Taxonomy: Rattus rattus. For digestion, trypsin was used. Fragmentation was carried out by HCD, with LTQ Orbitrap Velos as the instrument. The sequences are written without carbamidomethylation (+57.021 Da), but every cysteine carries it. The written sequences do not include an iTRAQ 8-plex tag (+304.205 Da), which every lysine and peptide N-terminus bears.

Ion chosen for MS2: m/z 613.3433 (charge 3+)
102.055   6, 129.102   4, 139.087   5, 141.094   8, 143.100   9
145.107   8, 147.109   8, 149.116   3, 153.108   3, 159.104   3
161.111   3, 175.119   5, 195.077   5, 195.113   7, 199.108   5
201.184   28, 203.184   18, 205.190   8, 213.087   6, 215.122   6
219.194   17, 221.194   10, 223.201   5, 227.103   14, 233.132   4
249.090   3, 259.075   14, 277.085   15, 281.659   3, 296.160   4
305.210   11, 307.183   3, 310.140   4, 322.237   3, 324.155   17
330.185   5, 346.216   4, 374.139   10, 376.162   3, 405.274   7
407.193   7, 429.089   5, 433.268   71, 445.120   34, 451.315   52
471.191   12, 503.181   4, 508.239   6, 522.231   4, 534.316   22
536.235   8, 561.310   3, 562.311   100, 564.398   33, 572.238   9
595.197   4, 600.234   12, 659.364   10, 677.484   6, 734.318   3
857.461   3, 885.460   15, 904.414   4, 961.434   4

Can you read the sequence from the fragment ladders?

Neutral precursor mass: 1837.008 Da, from m/z 613.3433 at charge 3+.

y fragments, read from the C-terminus, starting with one water and one proton (19.018):
y1 451.315: +432.297 = K(+304.21)
y2 564.398: +113.083 = L/I
y3 677.484: +113.086 = L/I
MH+ exceeds the last y ion by 1160.53, corresponding to an unassigned stretch

Beginning at a proton (1.007), read the b ions from the N-terminus:
b1 433.268: +432.261 = Q with the terminal +304.21
b2 562.311: +129.043 = E
b3 659.364: +97.053 = P
b5 885.460: +226.096 = maybe E + P; order not shown

Given the precursor mass, the b ion at 885.460 and the y ion at 677.484 break bonds that are 276.08 apart: maybe E + M(+15.99); order not shown

These singly charged ions give only part of the sequence: QEP{226.096}{276.08}LLK. Leu and Ile weigh the same, so both are written L.

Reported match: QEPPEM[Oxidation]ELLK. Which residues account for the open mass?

226.096: PE, 226.095 by calculation
276.08: M[Oxidation]E, 276.078 by calculation
The peptide's calculated mass is 1837.012 Da.

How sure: 99%
Assignments: 102.055 is imm(E); 195.113 is PP internal; 199.108 is EP-CO internal; 227.103 is EP internal; 249.090 is EM[Oxidation]-CO internal; 259.075 is EM[Oxidation]-H2O internal; 277.085 is EM[Oxidation] internal; 305.210 is cleaved tag; 324.155 is EPP internal; 374.139 is PEM[Oxidation] internal; 405.274 is a1; 433.268 is b1; 451.315 is y1; 471.191 is PPEM[Oxidation] internal; 503.181 is PEM[Oxidation]E internal; 534.316 is a2; 562.311 is b2; 564.398 is y2; 600.234 is PPEM[Oxidation]E internal; 659.364 is b3; 677.484 is y3; 857.461 is a5; 885.460 is b5